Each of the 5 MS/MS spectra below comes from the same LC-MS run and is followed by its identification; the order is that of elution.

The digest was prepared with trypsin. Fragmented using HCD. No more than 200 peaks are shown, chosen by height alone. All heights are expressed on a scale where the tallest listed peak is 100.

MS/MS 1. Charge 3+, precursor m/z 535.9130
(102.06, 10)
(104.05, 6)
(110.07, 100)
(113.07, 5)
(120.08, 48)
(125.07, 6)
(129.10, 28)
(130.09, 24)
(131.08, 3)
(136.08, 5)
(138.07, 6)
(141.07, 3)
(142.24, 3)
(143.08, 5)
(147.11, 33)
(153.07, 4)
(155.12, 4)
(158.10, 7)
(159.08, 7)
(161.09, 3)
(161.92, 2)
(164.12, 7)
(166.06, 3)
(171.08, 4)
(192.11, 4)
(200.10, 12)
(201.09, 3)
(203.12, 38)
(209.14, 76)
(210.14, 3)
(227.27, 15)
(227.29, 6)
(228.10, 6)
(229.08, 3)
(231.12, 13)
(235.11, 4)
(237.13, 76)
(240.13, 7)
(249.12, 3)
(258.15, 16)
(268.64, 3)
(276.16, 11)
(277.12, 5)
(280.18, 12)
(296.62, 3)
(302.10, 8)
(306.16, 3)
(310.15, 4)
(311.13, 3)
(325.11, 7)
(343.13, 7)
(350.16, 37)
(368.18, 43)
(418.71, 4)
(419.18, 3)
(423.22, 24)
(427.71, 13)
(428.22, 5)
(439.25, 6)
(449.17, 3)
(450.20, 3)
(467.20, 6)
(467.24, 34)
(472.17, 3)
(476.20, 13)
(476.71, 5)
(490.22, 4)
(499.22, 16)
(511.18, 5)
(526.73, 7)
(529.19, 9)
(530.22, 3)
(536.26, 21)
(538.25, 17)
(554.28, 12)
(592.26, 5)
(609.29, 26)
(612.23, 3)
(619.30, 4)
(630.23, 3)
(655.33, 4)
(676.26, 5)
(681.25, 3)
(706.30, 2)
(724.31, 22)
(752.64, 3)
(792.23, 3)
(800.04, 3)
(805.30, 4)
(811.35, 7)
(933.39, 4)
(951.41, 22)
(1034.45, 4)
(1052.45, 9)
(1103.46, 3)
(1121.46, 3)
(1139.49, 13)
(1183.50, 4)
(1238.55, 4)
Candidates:
#1 HVMVSTGT(-h2o)SDADFEK [85%]
Theoretical neutral mass: 1604.7141 Da
Error: +1.9 ppm
Annotated peaks: 102.06 is immonium E; 104.05 is immonium M; 110.07 is immonium H; 113.07 is internal-GT(-h2o)-CO; 120.08 is immonium F; 129.10 is y(1)-H2O; 130.09 is y(1)-NH3; 131.08 is internal-TG-CO; 141.07 is internal-GT(-h2o); 143.08 is internal-T(-h2o)S-CO; 147.11 is y(1); 153.07 is internal-T(-h2o)S-H2O; 159.08 is internal-TG; 171.08 is internal-T(-h2o)S; 203.12 is internal-VM-CO; 209.14 is a(2); 210.14 is a(2) 13C; 228.10 is internal-GT(-h2o)S; 231.12 is internal-VM; 237.13 is b(2); 249.12 is internal-FE-CO; 258.15 is y(2)-H2O; 268.64 is b(5)-H2O++; 276.16 is y(2); 277.12 is internal-FE; 302.10 is internal-DAD; 343.13 is internal-GT(-h2o)SD; 350.16 is b(3)-H2O; 368.18 is b(3); 423.22 is y(3); 439.25 is a(4); 449.17 is internal-DADF; 467.20 is y(9)-H2O++; 467.24 is b(4); 476.20 is y(9)++; 476.71 is y(9)++ 13C; 490.22 is b(10)-H2O++; 499.22 is b(10)++; 526.73 is y(10)++; 538.25 is y(4); 554.28 is b(5); 592.26 is b(12)++; 609.29 is y(5); 655.33 is b(6); 706.30 is y(6)-H2O; 724.31 is y(6); 811.35 is y(7); 933.39 is y(9)-H2O; 951.41 is y(9); 1034.45 is y(10)-H2O; 1052.45 is y(10); 1139.49 is y(11); 1183.50 is b(12); 1238.55 is y(12)

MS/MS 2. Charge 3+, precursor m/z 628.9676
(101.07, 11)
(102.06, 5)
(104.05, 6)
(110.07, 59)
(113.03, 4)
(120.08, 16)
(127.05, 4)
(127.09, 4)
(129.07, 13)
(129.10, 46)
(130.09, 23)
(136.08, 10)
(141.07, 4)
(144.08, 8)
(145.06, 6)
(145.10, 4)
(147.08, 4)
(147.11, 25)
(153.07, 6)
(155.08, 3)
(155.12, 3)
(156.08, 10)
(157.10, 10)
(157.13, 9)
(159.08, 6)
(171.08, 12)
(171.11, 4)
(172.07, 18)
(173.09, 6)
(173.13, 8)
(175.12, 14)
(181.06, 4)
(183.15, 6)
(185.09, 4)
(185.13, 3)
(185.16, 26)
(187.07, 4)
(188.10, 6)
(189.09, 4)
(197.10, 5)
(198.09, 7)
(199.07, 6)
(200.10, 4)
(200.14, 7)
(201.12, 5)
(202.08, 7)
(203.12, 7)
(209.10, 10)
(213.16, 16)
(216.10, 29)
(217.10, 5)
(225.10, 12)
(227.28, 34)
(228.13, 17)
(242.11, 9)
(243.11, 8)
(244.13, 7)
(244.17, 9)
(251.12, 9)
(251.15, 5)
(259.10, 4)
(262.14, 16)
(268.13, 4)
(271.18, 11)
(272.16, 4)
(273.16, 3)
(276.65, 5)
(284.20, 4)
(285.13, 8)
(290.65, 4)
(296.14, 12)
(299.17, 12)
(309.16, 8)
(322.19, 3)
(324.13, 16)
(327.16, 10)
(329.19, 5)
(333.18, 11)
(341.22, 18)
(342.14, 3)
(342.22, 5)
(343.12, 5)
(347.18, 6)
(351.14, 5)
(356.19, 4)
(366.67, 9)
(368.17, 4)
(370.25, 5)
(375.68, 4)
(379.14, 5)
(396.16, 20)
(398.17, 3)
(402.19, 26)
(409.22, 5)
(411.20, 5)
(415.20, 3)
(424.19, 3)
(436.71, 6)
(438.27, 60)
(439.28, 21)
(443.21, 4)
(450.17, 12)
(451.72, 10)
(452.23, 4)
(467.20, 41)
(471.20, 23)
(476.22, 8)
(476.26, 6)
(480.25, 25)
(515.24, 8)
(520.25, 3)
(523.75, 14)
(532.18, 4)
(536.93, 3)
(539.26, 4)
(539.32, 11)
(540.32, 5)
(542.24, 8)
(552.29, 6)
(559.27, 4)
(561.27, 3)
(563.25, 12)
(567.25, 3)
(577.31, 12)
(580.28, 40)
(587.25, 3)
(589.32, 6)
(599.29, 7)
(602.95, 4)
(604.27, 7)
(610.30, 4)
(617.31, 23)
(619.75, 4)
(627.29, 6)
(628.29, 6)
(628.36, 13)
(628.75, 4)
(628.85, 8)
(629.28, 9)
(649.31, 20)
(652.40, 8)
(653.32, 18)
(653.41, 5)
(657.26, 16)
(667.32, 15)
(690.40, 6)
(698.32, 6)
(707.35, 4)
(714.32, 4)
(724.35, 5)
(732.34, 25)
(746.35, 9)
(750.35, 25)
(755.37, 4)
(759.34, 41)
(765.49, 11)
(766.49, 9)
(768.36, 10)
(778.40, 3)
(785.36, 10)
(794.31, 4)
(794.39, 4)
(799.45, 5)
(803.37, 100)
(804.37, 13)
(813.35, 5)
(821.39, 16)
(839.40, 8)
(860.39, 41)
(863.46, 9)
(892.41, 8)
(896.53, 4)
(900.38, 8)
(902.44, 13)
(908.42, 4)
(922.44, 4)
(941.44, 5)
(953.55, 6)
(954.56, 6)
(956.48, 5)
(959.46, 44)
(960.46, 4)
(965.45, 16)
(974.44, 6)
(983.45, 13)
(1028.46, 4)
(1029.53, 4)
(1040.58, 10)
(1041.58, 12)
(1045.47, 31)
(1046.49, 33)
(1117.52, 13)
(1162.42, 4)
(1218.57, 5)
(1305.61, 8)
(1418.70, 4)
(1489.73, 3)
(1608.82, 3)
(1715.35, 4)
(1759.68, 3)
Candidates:
#1 (carb)-QSHAISTASGVGEHFADK [90%]
Theoretical neutral mass: 1883.8762 Da
Error: +2.5 ppm
Annotated peaks: 101.07 is immonium Q; 102.06 is immonium E; 110.07 is immonium H; 120.08 is immonium F; 127.05 is internal-SG-H2O; 129.10 is y(1)-H2O; 130.09 is y(1)-NH3; 141.07 is internal-AS-H2O; 144.08 is a(1); 145.06 is internal-SG; 145.10 is internal-TA-CO; 147.11 is y(1); 155.08 is internal-TA-H2O; 157.10 is internal-GV; 157.13 is internal-AI-CO; 159.08 is internal-AS; 171.08 is internal-ST-H2O; 172.07 is b(1); 173.09 is internal-TA; 173.13 is internal-IS-CO; 185.13 is internal-AI; 187.07 is internal-GE; 189.09 is internal-ST; 198.09 is internal-ASG-H2O; 201.12 is internal-IS; 209.10 is internal-HA; 216.10 is internal-ASG; 217.10 is internal-ASG 13C; 225.10 is b(4)-H2O++; 244.13 is y(2)-H2O; 259.10 is b(2); 262.14 is y(2); 272.16 is internal-AIS; 285.13 is internal-HF; 290.65 is b(5)++; 296.14 is internal-SHA; 309.16 is y(5)++; 322.19 is internal-HAI; 324.13 is internal-GEH; 333.18 is y(3); 368.17 is a(3); 375.68 is b(7)-H2O++; 379.14 is b(3)-NH3; 396.16 is b(3); 402.19 is y(7)++; 409.22 is internal-SHAI; 411.20 is b(8)-H2O++; 443.21 is y(8)-NH3++; 450.17 is b(4)-NH3; 451.72 is y(8)++; 452.23 is y(8)++ 13C; 467.20 is b(4); 471.20 is internal-GEHF; 480.25 is y(4); 515.24 is y(10)-NH3++; 523.75 is y(10)++; 552.29 is a(5); 559.27 is y(11)++; 561.27 is b(12)-H2O++; 563.25 is b(5)-NH3; 580.28 is b(5); 599.29 is y(5)-H2O; 617.31 is y(5); 649.31 is b(6)-H2O; 667.32 is b(6); 746.35 is y(6); 750.35 is b(7)-H2O; 768.36 is b(7); 785.36 is y(7)-H2O; 803.37 is y(7); 804.37 is y(7) 13C; 821.39 is b(8)-H2O; 839.40 is b(8); 902.44 is y(8); 908.42 is b(9)-H2O; 941.44 is y(9)-H2O; 959.46 is y(9); 960.46 is y(9) 13C; 965.45 is b(10)-H2O; 983.45 is b(10); 1046.49 is y(10); 1117.52 is y(11); 1218.57 is y(12); 1305.61 is y(13); 1418.70 is y(14); 1489.73 is y(15)

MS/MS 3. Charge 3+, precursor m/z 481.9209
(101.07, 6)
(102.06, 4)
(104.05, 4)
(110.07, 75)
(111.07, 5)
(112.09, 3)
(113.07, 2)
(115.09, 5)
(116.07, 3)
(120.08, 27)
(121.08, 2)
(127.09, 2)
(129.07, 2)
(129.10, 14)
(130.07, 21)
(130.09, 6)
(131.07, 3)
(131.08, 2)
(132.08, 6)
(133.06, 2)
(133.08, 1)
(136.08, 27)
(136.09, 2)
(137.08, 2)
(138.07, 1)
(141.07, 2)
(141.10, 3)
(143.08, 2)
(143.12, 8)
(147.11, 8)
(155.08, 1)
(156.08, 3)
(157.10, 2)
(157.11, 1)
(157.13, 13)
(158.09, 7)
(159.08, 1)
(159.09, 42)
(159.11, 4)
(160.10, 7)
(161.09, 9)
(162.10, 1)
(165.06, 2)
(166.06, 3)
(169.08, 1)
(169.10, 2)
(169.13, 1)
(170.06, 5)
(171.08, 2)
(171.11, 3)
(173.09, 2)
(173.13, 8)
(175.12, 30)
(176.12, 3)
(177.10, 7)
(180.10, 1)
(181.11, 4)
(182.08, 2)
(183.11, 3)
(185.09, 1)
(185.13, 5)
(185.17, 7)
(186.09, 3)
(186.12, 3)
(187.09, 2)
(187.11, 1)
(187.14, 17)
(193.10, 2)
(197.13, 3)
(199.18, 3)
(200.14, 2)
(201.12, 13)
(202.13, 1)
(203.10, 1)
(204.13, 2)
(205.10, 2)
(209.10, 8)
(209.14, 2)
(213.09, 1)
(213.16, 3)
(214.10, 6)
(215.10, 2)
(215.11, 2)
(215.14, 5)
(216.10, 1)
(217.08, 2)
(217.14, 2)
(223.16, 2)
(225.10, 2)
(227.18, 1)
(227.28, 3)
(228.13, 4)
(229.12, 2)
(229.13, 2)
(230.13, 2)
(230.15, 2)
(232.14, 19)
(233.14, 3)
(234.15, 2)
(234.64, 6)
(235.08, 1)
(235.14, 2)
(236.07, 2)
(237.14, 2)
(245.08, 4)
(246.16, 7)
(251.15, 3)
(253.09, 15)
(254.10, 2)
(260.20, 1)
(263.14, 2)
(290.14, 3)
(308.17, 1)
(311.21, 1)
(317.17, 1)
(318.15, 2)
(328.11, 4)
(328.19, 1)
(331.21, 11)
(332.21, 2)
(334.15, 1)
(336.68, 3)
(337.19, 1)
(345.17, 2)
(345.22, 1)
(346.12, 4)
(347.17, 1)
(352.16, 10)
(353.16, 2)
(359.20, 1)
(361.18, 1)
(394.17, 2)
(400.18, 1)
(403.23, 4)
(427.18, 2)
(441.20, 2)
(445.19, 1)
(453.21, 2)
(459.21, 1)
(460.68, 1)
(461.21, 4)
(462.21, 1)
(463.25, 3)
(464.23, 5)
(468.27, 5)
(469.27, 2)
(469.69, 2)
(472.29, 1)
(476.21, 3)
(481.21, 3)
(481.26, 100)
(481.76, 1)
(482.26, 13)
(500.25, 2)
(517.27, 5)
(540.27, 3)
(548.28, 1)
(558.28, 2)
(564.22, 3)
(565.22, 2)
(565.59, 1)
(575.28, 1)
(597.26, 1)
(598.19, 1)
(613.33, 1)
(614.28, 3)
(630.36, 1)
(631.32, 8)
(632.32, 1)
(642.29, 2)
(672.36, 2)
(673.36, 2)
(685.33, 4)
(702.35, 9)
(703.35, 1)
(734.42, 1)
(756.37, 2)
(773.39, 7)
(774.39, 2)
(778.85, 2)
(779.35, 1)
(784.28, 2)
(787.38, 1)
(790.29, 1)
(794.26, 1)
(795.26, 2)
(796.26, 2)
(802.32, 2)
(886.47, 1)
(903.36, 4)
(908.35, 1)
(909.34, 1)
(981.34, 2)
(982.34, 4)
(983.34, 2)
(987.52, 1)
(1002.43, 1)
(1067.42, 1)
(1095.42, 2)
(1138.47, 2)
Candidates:
#1 IVDETLAANNLDR [90%]
Theoretical neutral mass: 1442.7365 Da
Error: +3.0 ppm
Annotated peaks: 102.06 is immonium E; 112.09 is immonium R-NH3; 157.11 is y(1)-H2O; 158.09 is y(1)-NH3; 175.12 is y(1); 176.12 is y(1) 13C; 185.17 is a(2); 213.16 is b(2); 290.14 is y(2); 328.19 is b(3); 403.23 is y(3); 500.25 is y(4)-NH3; 517.27 is y(4); 540.27 is b(5)-H2O; 558.28 is b(5); 614.28 is y(5)-NH3; 631.32 is y(5); 632.32 is y(5) 13C; 685.33 is y(6)-NH3; 702.35 is y(6); 703.35 is y(6) 13C; 756.37 is y(7)-NH3; 773.39 is y(7); 774.39 is y(7) 13C; 886.47 is y(8); 987.52 is y(9)

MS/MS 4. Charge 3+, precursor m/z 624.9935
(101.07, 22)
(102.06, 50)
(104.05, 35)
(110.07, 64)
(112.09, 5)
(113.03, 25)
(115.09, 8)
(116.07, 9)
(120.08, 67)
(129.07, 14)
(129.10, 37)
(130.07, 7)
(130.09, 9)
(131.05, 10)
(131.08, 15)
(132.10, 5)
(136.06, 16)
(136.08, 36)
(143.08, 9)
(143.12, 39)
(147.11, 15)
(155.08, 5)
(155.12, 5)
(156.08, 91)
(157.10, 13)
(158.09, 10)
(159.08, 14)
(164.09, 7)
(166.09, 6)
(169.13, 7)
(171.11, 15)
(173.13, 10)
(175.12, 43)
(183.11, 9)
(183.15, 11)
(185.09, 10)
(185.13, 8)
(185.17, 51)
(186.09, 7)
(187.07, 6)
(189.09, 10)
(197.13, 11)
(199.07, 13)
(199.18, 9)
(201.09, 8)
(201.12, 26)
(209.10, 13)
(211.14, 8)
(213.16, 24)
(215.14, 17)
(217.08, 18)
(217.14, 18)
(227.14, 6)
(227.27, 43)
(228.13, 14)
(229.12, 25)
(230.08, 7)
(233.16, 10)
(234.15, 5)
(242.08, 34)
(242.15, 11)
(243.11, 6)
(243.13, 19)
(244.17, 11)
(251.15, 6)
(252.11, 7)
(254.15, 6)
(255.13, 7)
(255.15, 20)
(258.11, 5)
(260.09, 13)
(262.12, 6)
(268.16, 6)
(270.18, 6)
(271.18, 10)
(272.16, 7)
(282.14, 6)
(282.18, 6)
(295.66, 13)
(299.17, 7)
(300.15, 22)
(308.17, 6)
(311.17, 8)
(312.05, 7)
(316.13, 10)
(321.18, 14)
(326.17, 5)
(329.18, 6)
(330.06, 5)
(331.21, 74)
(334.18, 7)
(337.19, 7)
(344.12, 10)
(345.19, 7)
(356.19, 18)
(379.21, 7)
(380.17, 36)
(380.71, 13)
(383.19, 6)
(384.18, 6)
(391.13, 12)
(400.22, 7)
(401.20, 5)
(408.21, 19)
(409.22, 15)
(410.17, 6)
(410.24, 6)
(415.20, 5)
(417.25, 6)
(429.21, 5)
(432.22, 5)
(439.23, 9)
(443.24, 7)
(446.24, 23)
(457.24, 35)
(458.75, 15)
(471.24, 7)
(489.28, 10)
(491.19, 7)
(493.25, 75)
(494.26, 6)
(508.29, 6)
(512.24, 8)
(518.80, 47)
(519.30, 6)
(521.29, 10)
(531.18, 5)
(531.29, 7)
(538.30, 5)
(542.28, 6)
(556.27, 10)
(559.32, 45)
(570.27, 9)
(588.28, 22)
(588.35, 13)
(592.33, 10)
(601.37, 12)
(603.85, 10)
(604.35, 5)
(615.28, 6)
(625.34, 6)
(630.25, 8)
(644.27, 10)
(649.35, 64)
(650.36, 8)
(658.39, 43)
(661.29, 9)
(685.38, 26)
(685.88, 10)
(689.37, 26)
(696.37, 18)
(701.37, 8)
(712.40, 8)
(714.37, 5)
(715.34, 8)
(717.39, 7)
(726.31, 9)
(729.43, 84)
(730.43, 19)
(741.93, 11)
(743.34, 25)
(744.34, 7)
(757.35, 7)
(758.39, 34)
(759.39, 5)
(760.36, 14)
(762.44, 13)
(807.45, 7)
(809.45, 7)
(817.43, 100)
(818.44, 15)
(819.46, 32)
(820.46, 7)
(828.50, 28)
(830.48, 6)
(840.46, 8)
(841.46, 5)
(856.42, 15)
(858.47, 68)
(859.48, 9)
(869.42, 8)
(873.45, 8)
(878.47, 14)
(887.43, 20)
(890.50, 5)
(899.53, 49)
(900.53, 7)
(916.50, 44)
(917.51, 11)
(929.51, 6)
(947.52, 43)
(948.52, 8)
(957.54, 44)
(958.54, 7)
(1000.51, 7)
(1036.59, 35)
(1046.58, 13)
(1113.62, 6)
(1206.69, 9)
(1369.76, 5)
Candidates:
#1 (carb)-SEMIYGIHAVQALLER [90%]
Theoretical neutral mass: 1871.9564 Da
Error: +1.2 ppm
Annotated peaks: 101.07 is immonium Q; 102.06 is immonium E; 104.05 is immonium M; 110.07 is immonium H; 112.09 is immonium R-NH3; 131.05 is b(1); 136.08 is immonium Y; 158.09 is y(1)-NH3; 175.12 is y(1); 242.08 is b(2)-H2O; 260.09 is b(2); 299.17 is internal-AVQ; 308.17 is internal-GIH; 334.18 is internal-IYG; 379.21 is internal-GIHA; 391.13 is b(3); 400.22 is y(3)-NH3; 417.25 is y(3); 471.24 is internal-YGIH; 518.80 is y(9)++; 519.30 is y(9)++ 13C; 601.37 is y(5); 603.85 is y(11)++; 604.35 is y(11)++ 13C; 685.38 is y(12)++; 685.88 is y(12)++ 13C; 712.40 is y(6)-NH3; 729.43 is y(6); 730.43 is y(6) 13C; 741.93 is y(13)++; 807.45 is y(14)++; 828.50 is y(7); 899.53 is y(8); 900.53 is y(8) 13C; 1036.59 is y(9); 1206.69 is y(11); 1369.76 is y(12)

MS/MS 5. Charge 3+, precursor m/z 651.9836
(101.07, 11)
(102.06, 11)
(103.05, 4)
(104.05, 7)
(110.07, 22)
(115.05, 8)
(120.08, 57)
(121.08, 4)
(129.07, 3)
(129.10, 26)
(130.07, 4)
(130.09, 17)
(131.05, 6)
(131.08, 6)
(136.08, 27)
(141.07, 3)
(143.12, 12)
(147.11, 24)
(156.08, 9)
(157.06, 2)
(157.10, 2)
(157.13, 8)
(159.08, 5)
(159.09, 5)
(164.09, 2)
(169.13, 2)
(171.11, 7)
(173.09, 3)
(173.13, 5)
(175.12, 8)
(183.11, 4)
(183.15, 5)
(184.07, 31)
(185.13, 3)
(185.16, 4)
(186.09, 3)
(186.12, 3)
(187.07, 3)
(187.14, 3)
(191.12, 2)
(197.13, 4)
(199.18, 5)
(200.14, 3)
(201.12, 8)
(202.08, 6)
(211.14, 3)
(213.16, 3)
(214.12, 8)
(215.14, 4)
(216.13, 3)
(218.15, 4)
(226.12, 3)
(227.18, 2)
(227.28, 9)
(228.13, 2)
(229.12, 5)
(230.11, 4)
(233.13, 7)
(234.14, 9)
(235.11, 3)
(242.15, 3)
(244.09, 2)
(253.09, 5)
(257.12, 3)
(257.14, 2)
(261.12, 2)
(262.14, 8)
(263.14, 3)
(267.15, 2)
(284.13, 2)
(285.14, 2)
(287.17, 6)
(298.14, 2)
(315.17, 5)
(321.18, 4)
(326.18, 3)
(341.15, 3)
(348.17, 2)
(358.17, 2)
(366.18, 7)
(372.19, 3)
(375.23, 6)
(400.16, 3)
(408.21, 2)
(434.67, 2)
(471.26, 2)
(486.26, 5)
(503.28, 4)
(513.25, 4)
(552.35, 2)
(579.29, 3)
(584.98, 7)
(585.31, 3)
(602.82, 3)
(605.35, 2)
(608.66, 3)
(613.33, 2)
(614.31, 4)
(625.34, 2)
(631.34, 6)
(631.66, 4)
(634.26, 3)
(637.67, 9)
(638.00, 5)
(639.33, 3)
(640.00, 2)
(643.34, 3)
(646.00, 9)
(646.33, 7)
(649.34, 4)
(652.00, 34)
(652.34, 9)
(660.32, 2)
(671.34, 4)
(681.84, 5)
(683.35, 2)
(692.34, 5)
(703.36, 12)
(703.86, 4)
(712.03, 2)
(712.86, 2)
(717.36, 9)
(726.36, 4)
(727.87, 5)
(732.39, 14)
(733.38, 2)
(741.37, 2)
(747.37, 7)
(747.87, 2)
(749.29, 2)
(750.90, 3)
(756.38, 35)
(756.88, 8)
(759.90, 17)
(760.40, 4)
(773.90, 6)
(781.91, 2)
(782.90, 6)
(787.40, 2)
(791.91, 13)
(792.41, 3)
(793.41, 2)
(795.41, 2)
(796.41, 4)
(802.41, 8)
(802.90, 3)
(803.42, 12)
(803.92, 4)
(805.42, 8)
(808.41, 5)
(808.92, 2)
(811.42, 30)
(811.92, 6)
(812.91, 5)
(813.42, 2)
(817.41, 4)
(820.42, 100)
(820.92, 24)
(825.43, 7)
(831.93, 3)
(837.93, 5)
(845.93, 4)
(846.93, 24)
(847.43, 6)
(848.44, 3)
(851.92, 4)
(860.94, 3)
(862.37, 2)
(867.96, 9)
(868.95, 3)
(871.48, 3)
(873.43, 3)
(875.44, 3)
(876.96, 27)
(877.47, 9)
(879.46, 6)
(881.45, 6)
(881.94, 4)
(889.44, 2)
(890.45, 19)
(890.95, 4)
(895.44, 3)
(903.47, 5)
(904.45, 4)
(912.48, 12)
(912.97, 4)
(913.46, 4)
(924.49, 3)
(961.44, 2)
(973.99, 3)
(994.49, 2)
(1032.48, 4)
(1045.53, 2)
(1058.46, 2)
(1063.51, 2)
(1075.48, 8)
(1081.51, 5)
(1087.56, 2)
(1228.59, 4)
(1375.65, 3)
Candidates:
#1 (carb)-AVLDHFFSDFTQQLDK [85%]
Theoretical neutral mass: 1952.9268 Da
Error: +1.1 ppm
Annotated peaks: 101.07 is immonium Q; 110.07 is immonium H; 115.05 is b(1); 120.08 is immonium F; 121.08 is immonium F 13C; 129.10 is y(1)-H2O; 130.09 is y(1)-NH3; 147.11 is y(1); 186.12 is a(2); 214.12 is b(2); 262.14 is y(2); 358.17 is internal-TQQ; 366.18 is internal-LDH; 375.23 is y(3); 400.16 is internal-DHF; 471.26 is internal-TQQL; 486.26 is y(4)-NH3; 503.28 is y(4); 513.25 is internal-LDHF; 579.29 is b(5); 613.33 is y(5)-H2O; 614.31 is y(5)-NH3; 631.34 is y(5); 726.36 is b(6); 732.39 is y(6); 873.43 is b(7); 879.46 is y(7); 994.49 is y(8); 1063.51 is y(9)-H2O; 1075.48 is b(9); 1081.51 is y(9); 1228.59 is y(10); 1375.65 is y(11)